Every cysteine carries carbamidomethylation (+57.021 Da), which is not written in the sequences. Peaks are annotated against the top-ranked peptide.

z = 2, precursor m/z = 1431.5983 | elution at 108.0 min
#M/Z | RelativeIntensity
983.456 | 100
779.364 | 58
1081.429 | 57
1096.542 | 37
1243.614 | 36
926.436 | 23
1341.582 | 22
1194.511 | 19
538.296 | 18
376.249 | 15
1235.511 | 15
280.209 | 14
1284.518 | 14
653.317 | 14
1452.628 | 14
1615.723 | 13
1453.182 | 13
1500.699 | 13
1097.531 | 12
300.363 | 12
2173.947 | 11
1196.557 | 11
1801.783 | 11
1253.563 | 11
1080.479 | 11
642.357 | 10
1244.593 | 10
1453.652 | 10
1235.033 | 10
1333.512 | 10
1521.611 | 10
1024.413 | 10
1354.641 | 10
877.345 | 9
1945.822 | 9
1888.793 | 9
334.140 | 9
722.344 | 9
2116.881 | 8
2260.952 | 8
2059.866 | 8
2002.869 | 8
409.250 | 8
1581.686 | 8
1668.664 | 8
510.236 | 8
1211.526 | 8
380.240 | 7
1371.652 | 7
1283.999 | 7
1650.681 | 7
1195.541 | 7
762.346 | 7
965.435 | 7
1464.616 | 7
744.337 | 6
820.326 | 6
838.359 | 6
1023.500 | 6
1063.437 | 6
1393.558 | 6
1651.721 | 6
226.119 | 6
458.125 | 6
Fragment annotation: 280.209 (y2); 334.140 (FGE internal); 409.250 (y3); 538.296 (y4); 653.317 (y5); 722.344 (y6-H3PO4); 744.337 (b9-H2O); 762.346 (b9); 779.364 (y7-H3PO4); 820.326 (y6); 877.345 (y7); 926.436 (y8-H3PO4); 983.456 (y9-H3PO4); 1024.413 (y8); 1063.437 (y9-H2O); 1081.429 (y9); 1096.542 (y10-H3PO4); 1194.511 (y10); 1235.511 (y24-H2O 2+); 1243.614 (y11-H3PO4); 1341.582 (y11); 1371.652 (y12-H3PO4); 1393.558 (b16); 1452.628 (y12-NH3); 1500.699 (y13-H3PO4); 1521.611 (b17); 1581.686 (y13-NH3); 1615.723 (y14-H3PO4); 1650.681 (b18-H2O); 1668.664 (b18); 1801.783 (y16-H3PO4); 1945.822 (y18-H3PO4); 2002.869 (y19-H3PO4); 2059.866 (y20-H3PO4); 2116.881 (y21-H3PO4); 2173.947 (y22-H3PO4); 2260.952 (y23-H3PO4)
Proposed peptide: AVFGESGGGGGSGEDEQFLGFGS[Phospho]DEEVR[Label:13C(6)]
P(correct): 99%
Theoretical neutral mass: 2861.1761 Da | Precursor mass error: +2.1 ppm | Matched intensity: 72% | Backbone bonds with an ion: 12 of 27 | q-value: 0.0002 | Precursor neutral mass: 2861.182 Da

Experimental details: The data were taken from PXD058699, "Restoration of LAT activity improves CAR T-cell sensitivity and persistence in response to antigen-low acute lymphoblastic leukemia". Sample species: Homo sapiens. Experimental condition: strain: Jurkat (CD22BBz CAR clone) co-incubated with NALM6; material: cells; time: 15 min co-incubation; extract: phosphopeptides (TiO2 and Fe-NTA enrichment); fraction: high pH fraction 6. Digestion was done with trypsin. Spectra were recorded on Q Exactive HF-X using HCD fragmentation.